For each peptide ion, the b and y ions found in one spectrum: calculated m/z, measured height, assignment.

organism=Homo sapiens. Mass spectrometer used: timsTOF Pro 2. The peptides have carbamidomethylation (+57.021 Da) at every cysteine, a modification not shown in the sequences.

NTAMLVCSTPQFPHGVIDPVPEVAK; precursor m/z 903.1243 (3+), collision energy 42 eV
{865.467, 100} "y16^2",{630.328, 87} "b6",{531.260, 78} "b5",{739.435, 76} "y7",{1211.119, 72} "y22^2",
{543.314, 67} "y5",{1039.522, 54} "y19^2",{967.546, 46} "y9",{418.175, 45} "b4",{816.941, 42} "y15^2",
{821.379, 42} "b15^2",{790.359, 39} "b7",{1089.057, 39} "y20^2",{915.991, 38} "y17^2",{854.462, 38} "y8",
{1123.636, 35} "y11",{959.507, 34} "y18^2",{1145.599, 29} "y21^2",{287.135, 25} "b3",{1066.614, 18} "y10",
{1245.611, 18} "b23^2",{1357.747, 8} "y13"

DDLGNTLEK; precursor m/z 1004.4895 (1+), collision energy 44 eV
{774.436, 100} "y7",{389.239, 63} "y3",{604.330, 62} "y5",{401.167, 55} "b4",{889.463, 55} "y8",
{858.384, 53} "b8",{616.257, 25} "b6"

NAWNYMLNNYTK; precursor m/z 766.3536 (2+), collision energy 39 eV
{525.267, 100} "y4",{752.394, 87} "y6",{372.167, 76} "b3",{639.310, 68} "y5",{883.434, 63} "y7",
{649.273, 54} "b5",{1160.541, 40} "y9",{1046.498, 33} "y8",{780.313, 20} "b6"